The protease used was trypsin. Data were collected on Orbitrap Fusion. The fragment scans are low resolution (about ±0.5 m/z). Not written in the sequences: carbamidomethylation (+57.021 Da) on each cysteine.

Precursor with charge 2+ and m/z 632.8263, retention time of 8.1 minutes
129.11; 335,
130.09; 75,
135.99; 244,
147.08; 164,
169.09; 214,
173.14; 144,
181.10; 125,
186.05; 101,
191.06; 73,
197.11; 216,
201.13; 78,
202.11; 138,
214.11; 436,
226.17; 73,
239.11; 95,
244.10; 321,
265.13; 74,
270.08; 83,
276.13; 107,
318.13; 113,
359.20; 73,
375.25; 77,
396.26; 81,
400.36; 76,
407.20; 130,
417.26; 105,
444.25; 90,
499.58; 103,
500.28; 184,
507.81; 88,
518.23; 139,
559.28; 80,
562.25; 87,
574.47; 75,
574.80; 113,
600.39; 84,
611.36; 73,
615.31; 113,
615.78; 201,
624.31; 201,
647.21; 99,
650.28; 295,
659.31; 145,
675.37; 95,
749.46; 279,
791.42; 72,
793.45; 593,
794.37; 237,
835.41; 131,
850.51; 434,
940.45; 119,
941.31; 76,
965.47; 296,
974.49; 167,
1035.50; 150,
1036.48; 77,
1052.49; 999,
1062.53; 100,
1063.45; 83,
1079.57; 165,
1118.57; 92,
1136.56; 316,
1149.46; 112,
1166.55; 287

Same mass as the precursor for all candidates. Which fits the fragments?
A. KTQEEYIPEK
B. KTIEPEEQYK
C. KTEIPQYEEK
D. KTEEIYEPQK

C
Compare the matched b and y ions: 7 for A, 7 for B, 9 for C and 7 for D.

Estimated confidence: 99%
Labelled peaks: 129.11 -> y1-H2O, 135.99 -> imm Y, 147.08 -> y1, 202.11 -> a2, 276.13 -> y2, 359.20 -> b3, 444.25 -> a4, 518.23 -> y8 2+, 793.45 -> y6, 794.37 -> y6 isotope, 1035.50 -> y8, 1036.48 -> y8 isotope, 1118.57 -> b9, 1136.56 -> y9